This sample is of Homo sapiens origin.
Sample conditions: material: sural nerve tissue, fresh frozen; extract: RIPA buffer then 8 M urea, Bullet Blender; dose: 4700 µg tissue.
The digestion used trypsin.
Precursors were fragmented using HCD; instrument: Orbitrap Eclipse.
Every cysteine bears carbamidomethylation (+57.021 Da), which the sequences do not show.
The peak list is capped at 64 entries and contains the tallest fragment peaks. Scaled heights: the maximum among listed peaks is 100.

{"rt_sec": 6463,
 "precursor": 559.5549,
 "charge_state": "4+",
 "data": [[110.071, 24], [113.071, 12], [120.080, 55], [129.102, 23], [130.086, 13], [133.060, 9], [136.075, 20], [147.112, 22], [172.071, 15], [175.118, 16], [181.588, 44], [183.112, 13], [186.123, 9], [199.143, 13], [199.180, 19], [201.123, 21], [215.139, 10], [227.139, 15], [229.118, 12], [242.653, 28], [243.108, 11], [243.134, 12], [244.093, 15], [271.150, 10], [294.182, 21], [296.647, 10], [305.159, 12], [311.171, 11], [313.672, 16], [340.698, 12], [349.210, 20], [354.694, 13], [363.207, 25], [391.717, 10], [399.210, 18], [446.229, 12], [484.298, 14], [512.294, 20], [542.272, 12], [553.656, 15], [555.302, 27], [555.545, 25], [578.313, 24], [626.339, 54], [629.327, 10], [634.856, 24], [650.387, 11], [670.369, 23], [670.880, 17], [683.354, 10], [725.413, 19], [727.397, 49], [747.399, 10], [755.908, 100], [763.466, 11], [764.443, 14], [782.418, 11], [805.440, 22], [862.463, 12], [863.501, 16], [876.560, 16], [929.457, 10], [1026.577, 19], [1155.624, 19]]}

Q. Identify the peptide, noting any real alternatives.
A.
- GGRQINVGNALEYVSRNIFK	0.99

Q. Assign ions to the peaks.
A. {"immonium F": 120.08, "y1-H2O": 129.10, "y1-NH3": 130.09, "immonium Y": 136.08, "y1": 147.11, "int GN": 172.07, "int LE-CO": 215.14, "int GNA": 243.11, "int LE": 243.13, "b3": 271.15, "y2": 294.18, "b6-NH3^2": 305.16, "b6^2": 313.67, "b7-NH3^2": 354.69, "b7^2": 363.21, "b8^2": 391.72, "b4": 399.21, "a5": 484.30, "b5": 512.29, "prec-NH3^4": 555.30, "y9^2": 578.31, "b6": 626.34, "y10^2": 634.86, "y11^2": 670.37, "b7": 725.41, "y12^2": 727.40, "y13-NH3^2": 747.40, "y13^2": 755.91, "y6": 764.44, "b8": 782.42, "y14^2": 805.44, "y15^2": 862.46, "y7": 863.50, "y8": 1026.58, "y9": 1155.62}